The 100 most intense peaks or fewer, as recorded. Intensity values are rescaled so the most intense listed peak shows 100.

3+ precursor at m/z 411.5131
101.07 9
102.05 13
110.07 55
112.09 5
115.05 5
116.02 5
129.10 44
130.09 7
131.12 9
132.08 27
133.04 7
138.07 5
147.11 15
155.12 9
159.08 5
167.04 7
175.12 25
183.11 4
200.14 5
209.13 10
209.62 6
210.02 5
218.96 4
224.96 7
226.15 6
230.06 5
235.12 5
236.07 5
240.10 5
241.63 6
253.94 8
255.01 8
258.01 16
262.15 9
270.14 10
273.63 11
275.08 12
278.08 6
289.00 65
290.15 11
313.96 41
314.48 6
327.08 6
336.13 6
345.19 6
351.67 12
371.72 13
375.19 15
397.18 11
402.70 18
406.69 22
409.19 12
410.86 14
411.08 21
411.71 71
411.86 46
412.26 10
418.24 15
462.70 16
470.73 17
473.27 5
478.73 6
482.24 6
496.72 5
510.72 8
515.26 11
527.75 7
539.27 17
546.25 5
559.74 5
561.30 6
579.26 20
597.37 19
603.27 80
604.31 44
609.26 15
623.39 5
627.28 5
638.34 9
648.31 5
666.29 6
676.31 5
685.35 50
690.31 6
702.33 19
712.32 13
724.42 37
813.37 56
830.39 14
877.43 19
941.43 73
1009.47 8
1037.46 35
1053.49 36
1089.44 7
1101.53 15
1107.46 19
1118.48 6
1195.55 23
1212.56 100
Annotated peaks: y1 (175.12); y2 (262.15); y3 (409.19); y4 (546.25); y4(2+) (273.63); y5 (603.27); y6 (702.33); y6(2+) (351.67); y7 (830.39); y9 (1118.48); y9(2+) (559.74); b2 (275.08); y3-64 (345.19); y4-64 (482.24); y4-64(2+) (241.63); y5-64 (539.27); y6-64 (638.34); y7-17 (813.37); y7-18(2+) (406.69); y8-17 (941.43); y8-18(2+) (470.73); y9-64(2+) (527.75); imm. Q (101.07); imm. H (110.07); imm. R-17 (112.09); imm. C(cam) (133.04)
Peptide call: NC(+57.02)QQVGHM(+15.99)SR [0.99]
Chemical formula: C46H77N19O17S2
Explained intensity: 30%
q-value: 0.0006
Measured neutral mass: 1231.517 Da

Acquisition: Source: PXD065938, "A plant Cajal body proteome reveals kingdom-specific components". Sample source (organism): Nicotiana benthamiana. Experimental condition: material: leaf nuclear fractions and isolated Cajal bodies; extract: fluorescence-activated sorted nuclei and particles, crosslink reversed; method: label-free, Orbitrap Exploris 480, top20 HCD; pooled peak list. The peptides result from digestion with trypsin. The software merged each recognised isotope cluster into one peak at charge 1.